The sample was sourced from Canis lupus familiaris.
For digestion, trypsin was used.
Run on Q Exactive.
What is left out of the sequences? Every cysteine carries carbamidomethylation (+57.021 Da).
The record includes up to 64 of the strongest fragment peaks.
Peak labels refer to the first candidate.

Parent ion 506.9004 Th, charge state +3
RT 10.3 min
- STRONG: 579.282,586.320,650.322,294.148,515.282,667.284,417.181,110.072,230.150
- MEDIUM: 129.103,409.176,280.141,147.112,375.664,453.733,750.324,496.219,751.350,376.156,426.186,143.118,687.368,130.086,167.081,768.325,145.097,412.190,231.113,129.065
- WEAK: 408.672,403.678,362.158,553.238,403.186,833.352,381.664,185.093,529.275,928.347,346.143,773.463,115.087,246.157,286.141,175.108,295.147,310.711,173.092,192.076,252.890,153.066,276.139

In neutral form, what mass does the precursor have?
1517.679 Da, found by subtracting 1.00728 from the m/z and multiplying the difference by 3.

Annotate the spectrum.
y1 +K = 147.112; y2 +M[Oxidation] = 294.148; y3 +D = 409.176; y5 +GL = 579.282; y6 +A = 650.322; b3 +AAH = 280.141; b5 +SE = 496.219; b6 +G = 553.238; b7 +N = 667.284; b8 +T = 768.325; y1-H2O = 129.103; y1-NH3 = 130.086; y2-CH4SO = 230.150; y2-H2O = 276.139; y5-CH4SO = 515.282; y6-CH4SO = 586.320; y7-CH4SO = 687.368; b8-H2O = 750.324; b8-H2O^2 = 375.664; b8-NH3^2 = 376.156; b9-H2O^2 = 426.186; a2 = 115.087; int. AG = 129.065; int. TA-CO = 145.097; int. TA = 173.092; int. GLD = 286.141; imm. H = 110.072

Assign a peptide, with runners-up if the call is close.
AAHSEGNTTAGLDM[Oxidation]K (0.99)

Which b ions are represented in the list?
b3, b5, b6, b7 and b8.

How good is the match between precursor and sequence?
The calculated m/z is 506.9000, so the error is +0.9 ppm.

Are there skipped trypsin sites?
There are none.